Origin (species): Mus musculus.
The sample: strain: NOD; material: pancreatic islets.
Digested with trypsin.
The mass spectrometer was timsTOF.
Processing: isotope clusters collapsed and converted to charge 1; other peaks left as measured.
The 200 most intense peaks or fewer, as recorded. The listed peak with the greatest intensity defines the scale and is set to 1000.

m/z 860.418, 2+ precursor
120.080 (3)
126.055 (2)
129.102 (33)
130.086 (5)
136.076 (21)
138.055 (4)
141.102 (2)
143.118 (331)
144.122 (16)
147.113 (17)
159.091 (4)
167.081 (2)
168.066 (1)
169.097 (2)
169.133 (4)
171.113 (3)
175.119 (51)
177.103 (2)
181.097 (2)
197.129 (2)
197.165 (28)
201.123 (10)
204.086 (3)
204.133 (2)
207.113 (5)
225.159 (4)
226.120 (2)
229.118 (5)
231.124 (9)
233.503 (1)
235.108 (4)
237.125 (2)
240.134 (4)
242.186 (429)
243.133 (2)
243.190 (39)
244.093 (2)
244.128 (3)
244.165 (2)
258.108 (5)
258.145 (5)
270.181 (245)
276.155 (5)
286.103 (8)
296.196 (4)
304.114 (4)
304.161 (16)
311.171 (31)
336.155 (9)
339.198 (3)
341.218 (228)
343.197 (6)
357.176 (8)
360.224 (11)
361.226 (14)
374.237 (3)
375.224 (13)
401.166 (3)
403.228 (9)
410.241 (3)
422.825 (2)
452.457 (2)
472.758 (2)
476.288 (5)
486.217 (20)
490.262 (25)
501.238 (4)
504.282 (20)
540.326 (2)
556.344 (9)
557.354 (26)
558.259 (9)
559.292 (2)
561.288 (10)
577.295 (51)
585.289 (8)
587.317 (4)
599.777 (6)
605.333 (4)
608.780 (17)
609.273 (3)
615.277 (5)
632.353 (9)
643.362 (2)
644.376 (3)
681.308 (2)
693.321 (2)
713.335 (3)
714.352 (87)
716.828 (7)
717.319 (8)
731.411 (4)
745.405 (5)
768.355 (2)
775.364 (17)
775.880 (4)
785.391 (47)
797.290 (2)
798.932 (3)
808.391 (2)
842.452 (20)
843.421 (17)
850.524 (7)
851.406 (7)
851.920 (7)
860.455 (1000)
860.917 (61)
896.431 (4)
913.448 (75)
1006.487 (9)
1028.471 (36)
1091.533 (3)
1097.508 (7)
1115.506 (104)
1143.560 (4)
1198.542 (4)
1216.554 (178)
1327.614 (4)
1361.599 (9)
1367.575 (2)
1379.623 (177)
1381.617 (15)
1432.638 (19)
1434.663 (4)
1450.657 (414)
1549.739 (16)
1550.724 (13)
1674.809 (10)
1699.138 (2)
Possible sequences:
1. [+57.0215]-LVAYTSDQAHSSVER, probability 0.85
Modified residues: carbamidomethylation on the N-terminus
Elemental formula: C72H114N22O27
Calculated monoisotopic mass: 1718.8224 Da
Share of listed intensity explained: 64%
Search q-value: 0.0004
Source protein: Aromatic-L-amino-acid decarboxylase (Ddc, O88533)
Observed mass: 1718.821 Da
Residues the ladder does not order: none
Ions assigned:
imm Y: 136.076
a1: 143.118
a1 iso1: 144.122
b1: 171.113
y1: 175.119
int(VE-CO): 201.123
int(AY-CO): 207.113
int(VE): 229.118
int(AY): 235.108
a2: 242.186
a2 iso1: 243.190
int(DQ): 244.093
b2: 270.181
int(TSD-H2O): 286.103
int(TSD): 304.114
y2: 304.161
int(AYT): 336.155
b3: 341.218
y3: 403.228
a4: 476.288
y4: 490.262
b4: 504.282
y10++: 558.259
y5: 577.295
b5-H2O: 587.317
y11-H2O++: 599.777
b5: 605.333
y11++: 608.780
y12-H2O++: 681.308
y6: 714.352
y13-H2O++: 716.828
y13-NH3++: 717.319
y14++: 775.364
y7: 785.391
parent-H2O++: 851.406
y8: 913.448
b9: 1006.487
y9: 1028.471
y10: 1115.506
y11-H2O: 1198.542
y11: 1216.554
y12-H2O: 1361.599
y12: 1379.623
y13-H2O: 1432.638
y13: 1450.657